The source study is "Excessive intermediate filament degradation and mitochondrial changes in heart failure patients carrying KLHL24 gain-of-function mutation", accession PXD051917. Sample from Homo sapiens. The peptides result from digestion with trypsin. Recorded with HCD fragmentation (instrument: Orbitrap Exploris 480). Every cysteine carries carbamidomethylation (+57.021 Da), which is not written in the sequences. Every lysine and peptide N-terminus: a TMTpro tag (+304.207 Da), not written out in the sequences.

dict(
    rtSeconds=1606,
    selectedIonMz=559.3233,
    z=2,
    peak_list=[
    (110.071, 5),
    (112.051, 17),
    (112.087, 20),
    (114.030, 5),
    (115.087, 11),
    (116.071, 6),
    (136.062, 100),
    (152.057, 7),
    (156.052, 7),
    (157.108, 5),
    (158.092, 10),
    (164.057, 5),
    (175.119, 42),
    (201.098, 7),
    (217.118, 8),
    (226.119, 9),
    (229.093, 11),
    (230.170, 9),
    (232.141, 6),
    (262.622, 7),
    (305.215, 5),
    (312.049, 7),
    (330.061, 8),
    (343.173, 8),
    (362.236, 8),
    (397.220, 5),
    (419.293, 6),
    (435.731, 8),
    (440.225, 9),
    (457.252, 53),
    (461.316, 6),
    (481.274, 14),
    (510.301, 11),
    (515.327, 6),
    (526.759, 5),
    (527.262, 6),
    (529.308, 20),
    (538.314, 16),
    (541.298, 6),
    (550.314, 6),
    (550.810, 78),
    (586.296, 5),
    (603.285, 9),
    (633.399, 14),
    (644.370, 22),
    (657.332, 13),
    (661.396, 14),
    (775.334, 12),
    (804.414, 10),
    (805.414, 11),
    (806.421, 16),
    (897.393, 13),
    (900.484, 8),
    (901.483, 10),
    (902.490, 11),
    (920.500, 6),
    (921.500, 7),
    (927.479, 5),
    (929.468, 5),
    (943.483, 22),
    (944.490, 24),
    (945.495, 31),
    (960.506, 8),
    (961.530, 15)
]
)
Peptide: RAEPQGR (confidence 95%)
Molecular formula: C40[13C]7H81N15[15N]2O14 | Calculated monoisotopic mass: 1116.6324 Da | Precursor mass error: -0.4 ppm | Share of listed intensity explained: 37% | From protein: Telomerase RNA component interacting RNase (TRIR, Q9BQ61) | Location: 7-13 | Protein's organism: Homo sapiens
What each peak is: 112.087: immonium R-NH3, 157.108: y1-H2O, 158.092: y1-NH3, 175.119: y1, 232.141: y2, 305.215: tag ion, 343.173: y3-NH3, 440.225: y4-NH3, 457.252: y4, 461.316: b1, 515.327: b2-NH3, 550.314: precursor-H2O++, 550.810: precursor-NH3++, 586.296: y5, 633.399: a3, 644.370: b3-NH3, 657.332: y6, 661.396: b3